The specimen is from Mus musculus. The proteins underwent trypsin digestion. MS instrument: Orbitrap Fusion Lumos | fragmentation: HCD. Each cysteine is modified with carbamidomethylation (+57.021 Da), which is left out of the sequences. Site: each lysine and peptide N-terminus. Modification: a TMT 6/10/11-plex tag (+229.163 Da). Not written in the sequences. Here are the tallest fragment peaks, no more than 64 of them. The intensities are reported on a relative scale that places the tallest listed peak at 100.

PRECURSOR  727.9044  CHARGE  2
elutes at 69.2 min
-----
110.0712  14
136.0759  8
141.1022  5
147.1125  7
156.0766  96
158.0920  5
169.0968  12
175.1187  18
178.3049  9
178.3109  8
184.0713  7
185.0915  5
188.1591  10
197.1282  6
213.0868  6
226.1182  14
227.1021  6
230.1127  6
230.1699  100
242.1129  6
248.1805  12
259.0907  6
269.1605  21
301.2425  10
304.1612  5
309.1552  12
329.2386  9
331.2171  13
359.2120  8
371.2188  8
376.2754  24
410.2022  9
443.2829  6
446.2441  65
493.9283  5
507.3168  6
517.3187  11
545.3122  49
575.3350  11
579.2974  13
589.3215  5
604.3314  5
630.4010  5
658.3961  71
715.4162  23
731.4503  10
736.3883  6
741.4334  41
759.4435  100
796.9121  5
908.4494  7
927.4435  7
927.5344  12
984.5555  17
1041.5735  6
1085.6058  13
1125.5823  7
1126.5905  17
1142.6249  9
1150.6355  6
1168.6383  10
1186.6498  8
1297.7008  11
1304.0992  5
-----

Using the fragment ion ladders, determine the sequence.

For the precursor at m/z 727.9044 in charge state 2+, the neutral mass is 1453.794 Da.

Reading the b ions from the N-terminus, with a proton (1.007) as the start:
b1 331.2171: +330.2098 = T with the terminal +229.16
b2 446.2441: +115.0270 = D
b3 545.3122: +99.0681 = V
b4 658.3961: +113.0839 = L/I
b5 759.4435: +101.0474 = T
b7 927.5344: +168.0909 = a mass that would fit A + P
b8 984.5555: +57.0211 = G
b9 1085.6058: +101.0503 = T
b10 1186.6498: +101.0440 = T
From the last b ion up to MH+ less water: 250.14 = a mass that would fit H + L/I

These steps get as far as TDVLT{168.0909}GTT{250.14}, leaving the gaps open. Read L as L or I.

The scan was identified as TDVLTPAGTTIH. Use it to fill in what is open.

168.0909 = PA (calculated 168.090)
250.14 = IH (calculated 250.143)
The whole peptide comes to 1453.798 Da, against 1453.794 measured.

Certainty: high, 99%
Interpreted peaks: 156.0766 -> y1, 269.1605 -> y2, 331.2171 -> b1, 446.2441 -> b2, 545.3122 -> b3, 658.3961 -> b4, 759.4435 -> b5, 927.5344 -> b7, 984.5555 -> b8, 1085.6058 -> b9, 1186.6498 -> b10, 741.4334 -> b5-H2O, 1168.6383 -> b10-H2O, 517.3187 -> a3, 630.4010 -> a4, 731.4503 -> a5, 141.1022 -> internal PA-CO, 169.0968 -> internal PA, 226.1182 -> internal PAG, 230.1127 -> internal AGT, 110.0712 -> immonium H, 230.1699 -> tag ion